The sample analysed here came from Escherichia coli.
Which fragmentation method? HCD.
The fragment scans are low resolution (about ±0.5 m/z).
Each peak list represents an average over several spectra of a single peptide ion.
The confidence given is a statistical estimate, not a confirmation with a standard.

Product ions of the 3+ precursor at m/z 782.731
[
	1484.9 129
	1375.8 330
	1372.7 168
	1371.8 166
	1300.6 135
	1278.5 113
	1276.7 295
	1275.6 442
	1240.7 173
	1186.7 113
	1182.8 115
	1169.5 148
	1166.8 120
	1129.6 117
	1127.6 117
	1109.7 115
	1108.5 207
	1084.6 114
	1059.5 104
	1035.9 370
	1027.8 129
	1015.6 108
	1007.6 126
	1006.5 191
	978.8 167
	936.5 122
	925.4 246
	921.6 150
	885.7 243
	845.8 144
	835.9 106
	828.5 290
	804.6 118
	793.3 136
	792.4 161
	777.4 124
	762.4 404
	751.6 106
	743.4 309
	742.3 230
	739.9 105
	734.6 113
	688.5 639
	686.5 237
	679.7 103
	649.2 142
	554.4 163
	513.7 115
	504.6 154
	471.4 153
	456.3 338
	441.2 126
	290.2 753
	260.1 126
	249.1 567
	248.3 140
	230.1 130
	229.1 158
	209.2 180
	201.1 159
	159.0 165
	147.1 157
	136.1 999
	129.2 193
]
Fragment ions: 147.1 [y1 +K], 260.1 [y2 +L], 456.3 [y4 +PV], 1006.5 [y9], 1169.5 [y10 +Y], 1300.6 [y11 +M], 1371.8 [y12 +A], 686.5 [y12^2], 1484.9 [y13 +L], 792.4 [y14^2 +V], 885.7 [y16^2 +DA], 1035.9 [y19^2 +DNA], 129.2 [y1-H2O], 249.1 [a2], 136.1 [imm. Y], 1007.6 [y9 iso1], 1372.7 [y12 iso1]
Peptide: YLDNADAVLAMYHDQGLPVLK, probability 0.99
Elemental formula: C106H164N26O32S
Monoisotopic mass: 2345.1726 Da
Share of listed intensity explained: 33%
Backbone bonds with an ion: 11 of 20
From protein: 4-hydroxythreonine-4-phosphate dehydrogenase (pdxA, P19624)
Position in protein: 254-274
Order not fixed by the main ion series: Y1-L2, D3-A5, D6-A7, H13-L17, P18-V19